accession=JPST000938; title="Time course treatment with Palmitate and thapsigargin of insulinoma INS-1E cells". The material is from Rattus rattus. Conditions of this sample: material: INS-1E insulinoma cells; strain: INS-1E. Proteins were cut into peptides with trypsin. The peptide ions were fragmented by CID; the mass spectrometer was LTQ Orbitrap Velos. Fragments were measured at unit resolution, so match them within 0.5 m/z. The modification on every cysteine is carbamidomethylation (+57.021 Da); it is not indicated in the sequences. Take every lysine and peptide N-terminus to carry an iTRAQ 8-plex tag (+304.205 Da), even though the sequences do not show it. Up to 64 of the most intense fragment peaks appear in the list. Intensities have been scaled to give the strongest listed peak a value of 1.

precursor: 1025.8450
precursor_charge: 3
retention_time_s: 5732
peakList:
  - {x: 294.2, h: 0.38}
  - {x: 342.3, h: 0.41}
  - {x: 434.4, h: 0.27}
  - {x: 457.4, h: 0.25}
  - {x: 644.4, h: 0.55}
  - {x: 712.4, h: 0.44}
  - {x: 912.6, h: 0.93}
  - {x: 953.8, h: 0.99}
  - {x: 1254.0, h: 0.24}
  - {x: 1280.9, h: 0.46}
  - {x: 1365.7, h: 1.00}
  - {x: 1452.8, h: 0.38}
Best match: LM(+15.99)AESTGLELSDEVAALLAEDVCYR (confidence 0.90)
Calculated mass: 3074.5095 Da | Cleavages seen: 5 of 24 | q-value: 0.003
Explained peaks: 1365.7 b10, 953.8 b6, 912.6 y7 or y16(2+), 1280.9 y11, 712.4 y5, 1452.8 b11